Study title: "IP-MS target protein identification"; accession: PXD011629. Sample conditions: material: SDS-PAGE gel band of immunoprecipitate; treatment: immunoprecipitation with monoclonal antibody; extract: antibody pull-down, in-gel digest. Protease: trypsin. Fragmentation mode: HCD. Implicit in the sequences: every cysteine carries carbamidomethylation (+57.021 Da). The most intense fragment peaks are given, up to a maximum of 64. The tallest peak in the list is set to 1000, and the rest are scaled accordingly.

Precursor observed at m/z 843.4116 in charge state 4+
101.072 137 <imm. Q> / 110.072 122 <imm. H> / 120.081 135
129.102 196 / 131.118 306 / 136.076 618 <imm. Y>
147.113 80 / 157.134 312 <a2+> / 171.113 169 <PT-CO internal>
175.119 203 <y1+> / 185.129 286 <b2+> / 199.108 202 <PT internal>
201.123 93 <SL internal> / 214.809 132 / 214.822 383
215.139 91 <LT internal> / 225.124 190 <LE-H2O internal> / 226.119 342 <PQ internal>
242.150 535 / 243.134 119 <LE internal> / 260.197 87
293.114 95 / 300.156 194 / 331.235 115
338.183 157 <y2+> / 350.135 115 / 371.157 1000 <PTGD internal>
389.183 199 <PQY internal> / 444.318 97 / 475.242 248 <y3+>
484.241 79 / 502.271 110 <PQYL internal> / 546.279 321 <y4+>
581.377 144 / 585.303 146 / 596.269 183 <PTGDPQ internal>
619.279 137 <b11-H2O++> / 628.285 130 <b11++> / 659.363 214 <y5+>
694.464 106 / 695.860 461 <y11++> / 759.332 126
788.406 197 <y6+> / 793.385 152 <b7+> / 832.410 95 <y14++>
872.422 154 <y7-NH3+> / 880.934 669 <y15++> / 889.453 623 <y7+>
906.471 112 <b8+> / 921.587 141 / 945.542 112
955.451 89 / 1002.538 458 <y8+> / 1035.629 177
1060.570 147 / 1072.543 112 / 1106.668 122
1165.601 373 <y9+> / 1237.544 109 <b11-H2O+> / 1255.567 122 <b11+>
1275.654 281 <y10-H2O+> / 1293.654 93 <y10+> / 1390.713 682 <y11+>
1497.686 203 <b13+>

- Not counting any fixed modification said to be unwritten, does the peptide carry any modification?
  Yes. Modification entry: oxidation on M9.

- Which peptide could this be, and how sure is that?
  LAQDDLHIM[Oxidation]DSLELPTGDPQYLTELAHYR (99%)
Probable second peptide in the scan: LQYEGIFIKDSNSLAYYNM[Oxidation]ANGAVIHLALK [z=4] - y1+ 147.113, b2+ 242.150, y2+ 260.197, y3+ 331.235, y4+ 444.318, y5+ 581.377, y6+ 694.464, y9+ 921.587, y10+ 1035.629, y11+ 1106.668